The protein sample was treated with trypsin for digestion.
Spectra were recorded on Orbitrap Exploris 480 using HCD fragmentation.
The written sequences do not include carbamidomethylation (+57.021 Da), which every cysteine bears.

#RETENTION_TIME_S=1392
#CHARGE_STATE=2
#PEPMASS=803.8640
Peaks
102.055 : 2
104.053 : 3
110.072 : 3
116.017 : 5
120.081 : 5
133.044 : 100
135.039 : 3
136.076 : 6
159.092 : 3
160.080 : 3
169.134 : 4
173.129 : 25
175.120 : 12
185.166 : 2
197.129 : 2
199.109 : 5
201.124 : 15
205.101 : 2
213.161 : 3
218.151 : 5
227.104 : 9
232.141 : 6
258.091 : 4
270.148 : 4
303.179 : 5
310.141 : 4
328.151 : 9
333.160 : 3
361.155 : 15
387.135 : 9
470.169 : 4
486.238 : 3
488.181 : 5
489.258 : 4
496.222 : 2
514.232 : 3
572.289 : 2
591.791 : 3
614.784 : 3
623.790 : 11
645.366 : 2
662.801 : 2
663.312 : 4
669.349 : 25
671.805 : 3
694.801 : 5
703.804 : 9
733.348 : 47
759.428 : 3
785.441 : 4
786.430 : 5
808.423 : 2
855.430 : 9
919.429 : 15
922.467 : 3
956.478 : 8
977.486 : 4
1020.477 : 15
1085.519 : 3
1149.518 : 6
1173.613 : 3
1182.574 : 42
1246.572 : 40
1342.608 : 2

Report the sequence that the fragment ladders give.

Neutral precursor mass: 1605.713 Da, from m/z 803.8640 at charge 2+.

y-ion series, C-terminus onward, starting at 19.018 (water plus a proton):
y1 175.120: +156.102 = R
y2 232.141: +57.021 = G
y3 303.179: +71.038 = A
y4 489.258: +186.079 = W
y6 733.348: +244.090 = a gap, perhaps M(+15.99) + P
y7 919.429: +186.081 = W
y8 1020.477: +101.048 = T
y9 1149.518: +129.041 = E
y10 1246.572: +97.054 = P
Subtracting the last y ion from MH+: 360.15 = a gap (residues unknown)

We read the b series from the N-terminus, starting from a proton (1.007):
b2 201.124: +200.117 = a gap, perhaps L/I + S, or T + V
b3 361.155: +160.031 = C(+57.02)

Sequence with mass gaps: {200.117}CPETW{244.090}WAGR.

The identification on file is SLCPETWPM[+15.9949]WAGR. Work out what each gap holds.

- SL: calculated 200.116, observed 200.117
- PM[+15.9949]: calculated 244.088, observed 244.090
Total: 1605.707 Da calculated, 1605.713 Da from the precursor.

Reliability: near certain, 98%
Assigned peaks:
175.120,y1
232.141,y2
303.179,y3
489.258,y4
733.348,y6
919.429,y7
1020.477,y8
1149.518,y9
1246.572,y10
623.790,y10++
703.804,y11++
201.124,b2
361.155,b3
669.349,y6-CH4SO
855.430,y7-CH4SO
956.478,y8-CH4SO
1085.519,y9-CH4SO
1182.574,y10-CH4SO
591.791,y10-CH4SO++
614.784,y10-H2O++
1342.608,y11-CH4SO
671.805,y11-CH4SO++
694.801,y11-H2O++
173.129,a2
333.160,a3
199.109,internal PE-CO
227.104,internal PE
258.091,internal CP
310.141,internal PET-H2O
328.151,internal PET
387.135,internal CPE
488.181,internal CPET
514.232,internal PETW
102.055,E immonium
104.053,M immonium
133.044,C(cam) immonium
159.092,W immonium